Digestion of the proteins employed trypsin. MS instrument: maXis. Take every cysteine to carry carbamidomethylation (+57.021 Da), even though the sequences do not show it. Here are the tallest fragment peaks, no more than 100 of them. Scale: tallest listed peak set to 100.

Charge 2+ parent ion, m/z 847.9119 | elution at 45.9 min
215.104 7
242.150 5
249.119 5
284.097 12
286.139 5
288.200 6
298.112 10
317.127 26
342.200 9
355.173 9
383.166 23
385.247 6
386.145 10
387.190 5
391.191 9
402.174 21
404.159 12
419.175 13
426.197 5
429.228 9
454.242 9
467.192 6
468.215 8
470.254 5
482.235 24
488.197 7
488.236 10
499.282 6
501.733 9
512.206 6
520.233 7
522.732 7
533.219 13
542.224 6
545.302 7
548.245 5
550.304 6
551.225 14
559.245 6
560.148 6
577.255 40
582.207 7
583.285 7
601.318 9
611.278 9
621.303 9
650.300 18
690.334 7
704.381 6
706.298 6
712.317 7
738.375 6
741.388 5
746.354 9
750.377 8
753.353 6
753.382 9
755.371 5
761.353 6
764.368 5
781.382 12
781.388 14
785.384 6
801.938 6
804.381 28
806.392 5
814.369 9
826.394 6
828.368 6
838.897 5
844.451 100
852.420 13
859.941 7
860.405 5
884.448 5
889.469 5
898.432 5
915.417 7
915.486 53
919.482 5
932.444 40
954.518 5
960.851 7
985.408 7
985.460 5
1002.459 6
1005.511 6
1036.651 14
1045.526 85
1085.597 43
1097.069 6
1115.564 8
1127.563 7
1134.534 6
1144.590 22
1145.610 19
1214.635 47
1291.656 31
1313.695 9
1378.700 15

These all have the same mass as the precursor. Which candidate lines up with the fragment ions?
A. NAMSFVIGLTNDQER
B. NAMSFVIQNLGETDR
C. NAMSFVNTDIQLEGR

Chosen: B (NAMSFVIQNLGETDR).

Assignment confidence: 0.99
Peak identities: [(391.191, "y3 +TDR"), (520.233, "y4 +E"), (577.255, "y5 +G"), (690.334, "y6 +L"), (804.381, "y7 +N"), (932.444, "y8 +Q"), (1045.526, "y9 +I"), (1144.590, "y10 +V"), (1291.656, "y11 +F"), (1378.700, "y12 +S"), (755.371, "y13²⁺ +M"), (317.127, "b3 +NAM"), (404.159, "b4 +S"), (551.225, "b5 +F"), (650.300, "b6 +V"), (559.245, "y5-H2O"), (915.417, "y8-NH3"), (1127.563, "y10-NH3"), (386.145, "b4-H2O"), (533.219, "b5-H2O"), (746.354, "b7-NH3"), (838.897, "parent-H2O²⁺")]